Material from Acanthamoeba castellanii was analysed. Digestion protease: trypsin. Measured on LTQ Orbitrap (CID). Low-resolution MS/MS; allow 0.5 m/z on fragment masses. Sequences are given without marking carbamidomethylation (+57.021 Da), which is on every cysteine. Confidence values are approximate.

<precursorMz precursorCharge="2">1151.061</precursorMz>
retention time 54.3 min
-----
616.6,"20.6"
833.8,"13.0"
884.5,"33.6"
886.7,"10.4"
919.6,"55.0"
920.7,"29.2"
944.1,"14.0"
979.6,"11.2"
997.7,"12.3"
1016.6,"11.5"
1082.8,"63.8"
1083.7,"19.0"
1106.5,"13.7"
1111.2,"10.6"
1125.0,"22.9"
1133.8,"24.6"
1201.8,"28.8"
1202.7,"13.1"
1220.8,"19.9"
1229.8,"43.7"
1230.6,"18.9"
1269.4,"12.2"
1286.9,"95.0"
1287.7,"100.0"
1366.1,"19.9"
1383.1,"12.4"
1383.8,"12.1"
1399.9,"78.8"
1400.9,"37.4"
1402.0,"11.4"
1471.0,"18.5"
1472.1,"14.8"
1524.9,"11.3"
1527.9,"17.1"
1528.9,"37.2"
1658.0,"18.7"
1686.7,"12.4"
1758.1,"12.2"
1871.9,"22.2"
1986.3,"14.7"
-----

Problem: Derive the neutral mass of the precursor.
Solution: A neutral mass of 2300.107 Da follows from (m/z − 1.00728) × 2.

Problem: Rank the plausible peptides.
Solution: LTAEETEGALGFYSTDGELLGK
Reliability: very strong, 99%
Also possible: none close

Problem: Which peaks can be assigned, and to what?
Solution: y12+ 1286.9, y13+ 1399.9, y10+ 1082.8, y9+ 919.6, y11+ 1229.8, y13+ iso1 1400.9, b9-H2O+ 884.5, y9+ iso1 920.7, b12-H2O+ 1201.8, b18+ 1871.9, y6+ 616.6, y10+ iso1 1083.7, y11+ iso1 1230.6, a16+ 1658.0, y14+ 1471.0, y15+ 1527.9, y14+ iso1 1472.1, y18++ 944.1, b12-H2O+ iso1 1202.7, b10-H2O+ 997.7, y17+ 1758.1

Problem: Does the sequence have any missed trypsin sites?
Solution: Missed sites: 0.

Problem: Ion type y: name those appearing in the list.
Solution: y6, y9, y10, y11, y12, y13, y14, y15, y17 and y18.

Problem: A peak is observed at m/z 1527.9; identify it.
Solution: At m/z 1527.9: y15+, corresponding to the last 15 residues (GALGFYSTDGELLGK), charge 1+.

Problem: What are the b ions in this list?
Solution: b18.